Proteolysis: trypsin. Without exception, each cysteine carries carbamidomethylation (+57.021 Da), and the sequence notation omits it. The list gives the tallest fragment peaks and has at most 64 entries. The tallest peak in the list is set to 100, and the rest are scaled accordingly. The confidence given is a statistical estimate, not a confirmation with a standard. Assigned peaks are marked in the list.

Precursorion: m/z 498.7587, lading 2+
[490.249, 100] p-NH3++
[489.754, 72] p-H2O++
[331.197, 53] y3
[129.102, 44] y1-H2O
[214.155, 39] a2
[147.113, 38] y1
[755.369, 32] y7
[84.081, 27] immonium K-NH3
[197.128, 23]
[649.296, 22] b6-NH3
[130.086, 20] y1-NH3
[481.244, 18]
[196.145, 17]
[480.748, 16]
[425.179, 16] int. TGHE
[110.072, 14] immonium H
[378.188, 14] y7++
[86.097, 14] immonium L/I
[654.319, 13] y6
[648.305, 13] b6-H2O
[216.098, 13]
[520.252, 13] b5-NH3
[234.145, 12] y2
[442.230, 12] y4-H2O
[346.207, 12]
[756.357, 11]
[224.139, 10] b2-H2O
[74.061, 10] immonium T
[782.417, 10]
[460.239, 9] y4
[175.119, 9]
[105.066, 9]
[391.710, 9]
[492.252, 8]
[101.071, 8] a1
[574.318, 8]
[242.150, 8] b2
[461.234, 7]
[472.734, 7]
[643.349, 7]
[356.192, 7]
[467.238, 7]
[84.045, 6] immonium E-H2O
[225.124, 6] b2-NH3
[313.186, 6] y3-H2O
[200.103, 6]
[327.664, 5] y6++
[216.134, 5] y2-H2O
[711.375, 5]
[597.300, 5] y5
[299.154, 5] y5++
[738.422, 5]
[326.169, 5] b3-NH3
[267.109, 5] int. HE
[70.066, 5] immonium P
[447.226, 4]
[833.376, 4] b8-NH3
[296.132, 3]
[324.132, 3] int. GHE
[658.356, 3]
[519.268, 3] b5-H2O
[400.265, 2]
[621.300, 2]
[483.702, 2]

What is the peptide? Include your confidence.
QLTGHEPSK - very strong, 99%
Probable second peptide in the scan: SQAHLDAGAK [z=2] - b2 (216.098), y4 (346.207), y5 (461.234), y6 (574.318), y7 (711.375), y8 (782.417)